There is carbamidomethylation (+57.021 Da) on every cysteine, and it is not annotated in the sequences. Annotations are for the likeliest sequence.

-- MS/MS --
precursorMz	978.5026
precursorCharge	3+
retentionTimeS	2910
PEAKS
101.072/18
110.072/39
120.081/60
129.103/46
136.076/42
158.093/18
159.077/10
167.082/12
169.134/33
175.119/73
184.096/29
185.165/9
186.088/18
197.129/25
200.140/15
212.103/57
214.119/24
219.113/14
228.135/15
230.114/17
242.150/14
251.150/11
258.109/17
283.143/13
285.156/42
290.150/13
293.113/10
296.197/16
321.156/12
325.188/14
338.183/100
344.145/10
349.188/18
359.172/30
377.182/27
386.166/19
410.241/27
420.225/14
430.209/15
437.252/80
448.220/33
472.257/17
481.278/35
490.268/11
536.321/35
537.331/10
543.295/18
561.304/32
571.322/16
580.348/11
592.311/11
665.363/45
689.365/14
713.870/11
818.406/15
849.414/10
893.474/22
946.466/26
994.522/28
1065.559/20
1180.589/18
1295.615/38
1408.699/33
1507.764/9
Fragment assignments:
101.072 Imm-Q
120.081 Imm-F
136.076 Imm-Y
158.093 y1-NH3
159.077 b2
169.134 int(PV-CO)
175.119 y1
186.088 int(NA)
197.129 int(PV)
212.103 b3-H2O
214.119 int(VN)
219.113 int(AF)
230.114 b3
242.150 int(LQ)
258.109 int(QE)
285.156 int(VNA)
290.150 int(AFA)
296.197 int(PVV)
321.156 y2-NH3
325.188 int(QPV)
338.183 y2
344.145 int(IDD)
349.188 a4
359.172 b4-H2O
377.182 b4
386.166 int(QEQ)
410.241 int(PVVN)
420.225 y3-NH3
430.209 b5-H2O
437.252 y3
448.220 b5
481.278 int(PVVNA)
536.321 y4
543.295 b6-H2O
561.304 b6
580.348 int(PVVNAV)
665.363 y5
689.365 b7
818.406 b8
893.474 y6
946.466 b9
994.522 y7
1065.559 y8
1180.589 y9
1295.615 y10
1408.699 y11
1507.764 y12
Shortlist:
1. ASAFALQEQPVVNAVIDDATK(+100.02)EVVYR (prob. 99%)
Modifications: succinylation on K21
Molecular formula: C130H205N33O44
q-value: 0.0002
Protein: Dihydrolipoyllysine-residue succinyltransferase component of 2-oxoglutarate dehydrogenase complex, mitochondrial (Dlst, Q9D2G2)

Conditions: This one is from Mus musculus. Conditions of this sample: strain: C57BL/6; material: brain tissue; treatment: sham (saline injection); time: 3 days after surgery; extract: succinyllysine-enriched peptides. The digest was prepared with trypsin. How were the spectra acquired? On Q Exactive HF, using HCD.